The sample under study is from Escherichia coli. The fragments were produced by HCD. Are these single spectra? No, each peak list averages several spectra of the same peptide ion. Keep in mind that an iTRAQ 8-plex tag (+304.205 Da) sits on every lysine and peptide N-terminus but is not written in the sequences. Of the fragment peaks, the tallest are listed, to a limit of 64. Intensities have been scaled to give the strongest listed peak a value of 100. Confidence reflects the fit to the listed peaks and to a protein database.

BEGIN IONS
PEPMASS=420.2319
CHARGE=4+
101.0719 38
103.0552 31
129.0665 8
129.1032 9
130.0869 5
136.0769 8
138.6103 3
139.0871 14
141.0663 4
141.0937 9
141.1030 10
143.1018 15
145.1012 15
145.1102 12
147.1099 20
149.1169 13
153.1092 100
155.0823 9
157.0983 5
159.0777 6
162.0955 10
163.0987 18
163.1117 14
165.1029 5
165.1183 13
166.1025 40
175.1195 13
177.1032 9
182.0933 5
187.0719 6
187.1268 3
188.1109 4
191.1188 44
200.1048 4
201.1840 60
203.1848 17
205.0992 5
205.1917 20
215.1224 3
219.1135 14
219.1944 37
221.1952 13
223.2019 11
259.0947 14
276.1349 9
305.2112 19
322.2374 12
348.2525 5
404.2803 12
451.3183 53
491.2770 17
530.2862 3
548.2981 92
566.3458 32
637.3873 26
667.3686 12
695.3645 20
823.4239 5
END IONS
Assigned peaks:
m/z 451.3183: y_1
m/z 566.3458: y_2
m/z 637.3873: y_3
m/z 491.2770: b_2
m/z 548.2981: b_3
m/z 695.3645: b_4
m/z 823.4239: b_5
m/z 530.2862: b_3-H2O
m/z 667.3686: a_4
m/z 276.1349: int AGF
m/z 101.0719: Q immonium
m/z 305.2112: tag ion
Proposed peptides: {"DAGFQAFADK": "very high, 99%"}
Mods: only the fixed ones
Monoisotopic mass: 1676.8983 Da
Intensity explained: 31%
Protein's organism: Escherichia coli
Stretches of unproven order: D1-A2, A6-F7